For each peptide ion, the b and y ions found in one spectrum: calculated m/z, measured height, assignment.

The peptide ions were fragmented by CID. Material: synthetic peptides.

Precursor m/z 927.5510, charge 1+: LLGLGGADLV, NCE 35
284.197 1 b3
397.281 2 b4
454.302 2 b5
511.324 2 b6
531.277 9 y6
582.361 11 b7
644.361 7 y7
697.388 51 b8
701.383 37 y8
810.472 100 b9
814.467 4 y9

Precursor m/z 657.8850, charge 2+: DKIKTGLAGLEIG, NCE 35
189.123 1 y2
244.129 7 b2
318.166 3 y3
357.213 15 b3
414.253 1 b8(2+)
485.308 13 b4
488.271 3 y5
499.306 7 b10(2+)
536.324 1 y11(2+)
559.309 5 y6
563.827 84 b11(2+)
586.356 4 b5
600.372 21 y12(2+)
620.369 100 b12(2+)
643.377 3 b6
729.414 3 y8
756.461 18 b7
827.499 21 b8
830.462 11 y9
884.520 8 b9
958.557 20 y10
997.604 26 b10
1071.641 17 y11
1126.647 24 b11

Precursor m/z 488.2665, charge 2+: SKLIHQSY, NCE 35
182.081 30 y1
216.134 9 b2
269.113 45 y2
329.218 12 b3
354.214 21 b6(2+)
380.703 21 y6(2+)
397.172 30 y3
397.730 100 b7(2+)
442.302 27 b4
534.231 42 y4
579.361 73 b5
647.315 39 y5
707.420 45 b6
794.452 12 b7

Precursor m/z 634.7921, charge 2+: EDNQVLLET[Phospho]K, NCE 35
245.077 7 b2
328.127 11 y2
342.172 4 y5(2+)
359.120 11 b3
391.707 8 y6(2+)
457.169 33 y3
487.178 6 b4
512.757 13 y8(2+)
570.253 100 y4
586.247 27 b5
683.338 85 y5
699.331 9 b6
782.406 24 y6
812.415 6 b7
910.465 4 y7
941.457 4 b8
1024.507 11 y8

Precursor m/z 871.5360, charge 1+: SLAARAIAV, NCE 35
272.160 11 b3
343.198 17 b4
499.299 100 b5
529.346 12 y5
570.336 36 b6
600.383 12 y6
671.420 11 y7
683.420 42 b7
754.457 99 b8
784.504 4 y8

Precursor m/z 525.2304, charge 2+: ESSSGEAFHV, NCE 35
217.082 5 b2
255.145 22 y2
304.114 3 b3
373.677 19 y7(2+)
391.146 2 b4
402.214 41 y3
417.193 18 y8(2+)
448.167 5 b5
460.709 7 y9(2+)
466.691 30 b9(2+)
473.251 100 y4
577.210 4 b6
602.293 22 y5
648.247 35 b7
659.315 46 y6
746.347 18 y7
795.316 2 b8
833.379 16 y8
932.374 2 b9

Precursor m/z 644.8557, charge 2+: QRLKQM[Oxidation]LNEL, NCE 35
285.167 19 b2
375.187 10 y3
398.251 14 b3
457.766 29 b7(2+)
488.271 14 y4
514.787 43 b8(2+)
526.346 33 b4
579.308 100 b9(2+)
580.826 10 y9(2+)
654.405 14 b5
763.365 10 y6
801.440 10 b6
914.524 24 b7
1004.544 10 y8

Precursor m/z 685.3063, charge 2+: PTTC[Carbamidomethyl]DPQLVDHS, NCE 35
199.108 2 b2
243.109 5 y2
300.155 2 b3
358.136 14 y3
398.203 2 y7(2+)
457.204 12 y4
460.186 4 b4
535.732 4 y9(2+)
570.288 21 y5
575.213 66 b5
586.256 11 y10(2+)
632.785 50 b11(2+)
636.780 8 y11(2+)
672.266 1 b6
795.400 100 y7
800.324 5 b7
910.427 26 y8
913.408 13 b8
1012.477 32 b9
1070.457 13 y9
1127.504 14 b10
1171.505 27 y10
1272.552 5 y11

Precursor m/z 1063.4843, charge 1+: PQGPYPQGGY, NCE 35
521.235 69 y5
543.256 24 b5
640.309 4 b6
684.299 5 y6
768.367 24 b7
781.352 20 y7
825.389 8 b8
838.373 100 y8
882.410 14 b9
966.432 6 y9